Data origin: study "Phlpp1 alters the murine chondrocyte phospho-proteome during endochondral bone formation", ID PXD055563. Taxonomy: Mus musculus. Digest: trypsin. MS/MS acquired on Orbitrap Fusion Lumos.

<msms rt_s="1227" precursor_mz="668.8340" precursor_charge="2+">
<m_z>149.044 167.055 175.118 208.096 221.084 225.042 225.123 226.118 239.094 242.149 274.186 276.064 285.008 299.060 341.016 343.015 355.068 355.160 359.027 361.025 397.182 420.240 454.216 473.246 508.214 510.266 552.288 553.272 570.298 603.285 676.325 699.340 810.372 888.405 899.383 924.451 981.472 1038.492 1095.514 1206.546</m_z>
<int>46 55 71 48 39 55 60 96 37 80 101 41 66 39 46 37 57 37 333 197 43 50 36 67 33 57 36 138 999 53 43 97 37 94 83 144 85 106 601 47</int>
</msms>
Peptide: LQGGGPQEPPNSR
Confidence: 99%
Could also be: -
Modified residues: none | Calculated monoisotopic mass: 1335.6531 Da | Taxon: Mus musculus | Neutral mass: 1335.653 Da | Order taken from the database: L1-Q2, P10-S12
Identified fragments: 175.118 (y1); 473.246 (y4); 570.298 (y5); 699.340 (y6); 924.451 (y8); 981.472 (y9); 1038.492 (y10); 1095.514 (y11); 242.149 (b2); 510.266 (b6); 552.288 (y5-18); 553.272 (y5-17); 810.372 (y7-17); 454.216 (y8-17(2+)); 1206.546 (y12-17); 603.285 (y12-18(2+)); 225.123 (b2-17); 226.118 (int(PQ)); 355.160 (int(PQE))